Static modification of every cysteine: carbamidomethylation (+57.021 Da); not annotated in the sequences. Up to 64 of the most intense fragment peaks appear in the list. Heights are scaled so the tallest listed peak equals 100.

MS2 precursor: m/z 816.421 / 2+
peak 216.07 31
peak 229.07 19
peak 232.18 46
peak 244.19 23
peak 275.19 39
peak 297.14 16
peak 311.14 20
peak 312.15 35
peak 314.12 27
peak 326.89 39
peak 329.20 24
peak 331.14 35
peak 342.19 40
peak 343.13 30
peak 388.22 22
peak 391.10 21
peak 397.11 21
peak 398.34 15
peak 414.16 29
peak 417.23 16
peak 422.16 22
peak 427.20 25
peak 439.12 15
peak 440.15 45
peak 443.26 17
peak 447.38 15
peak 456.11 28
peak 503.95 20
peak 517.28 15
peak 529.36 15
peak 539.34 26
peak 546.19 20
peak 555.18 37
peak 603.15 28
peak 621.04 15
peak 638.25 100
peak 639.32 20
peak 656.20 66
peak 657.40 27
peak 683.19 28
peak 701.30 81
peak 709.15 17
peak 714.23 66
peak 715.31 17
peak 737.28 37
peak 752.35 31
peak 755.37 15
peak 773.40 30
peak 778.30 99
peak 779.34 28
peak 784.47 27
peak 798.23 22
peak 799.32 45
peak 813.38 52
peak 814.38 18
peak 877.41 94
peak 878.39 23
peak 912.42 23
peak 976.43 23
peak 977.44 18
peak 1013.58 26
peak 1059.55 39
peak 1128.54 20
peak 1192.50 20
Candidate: [Gln->pyro-Glu]-QLSQDTVVGGM[Oxidation]EIKK (0.99)
Molecular formula: C69H118N18O25S
Cleavages seen: 9 of 14
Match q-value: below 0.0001
Protein's organism: Bacillus subtilis
Precursor neutral mass: 1630.827 Da
Order taken from the database: Q1-S3, G9-M11
Peak identities: 275.19 y_2+, 388.22 y_3+, 517.28 y_4+, 778.30 y_7+, 877.41 y_8+, 439.12 y_8++, 976.43 y_9+, 539.34 y_10++, 1192.50 y_11+, 312.15 b_3+, 440.15 b_4+, 555.18 b_5+, 656.20 b_6+, 755.37 b_7+, 422.16 b_4-H2O+, 638.25 b_6-H2O+, 737.28 b_7-H2O+, 639.32 b_6-H2O+ isotope, 779.34 y_7+ isotope, 878.39 y_8+ isotope, 977.44 y_9+ isotope

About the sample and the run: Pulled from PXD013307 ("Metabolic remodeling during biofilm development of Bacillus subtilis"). The sample under study is from Bacillus subtilis subsp. subtilis NCIB 3610 = ATCC 6051 = DSM 10. Proteins were cut into peptides with trypsin. Note that fragmentation was by HCD. The fragment scans are low resolution (about ±0.5 m/z).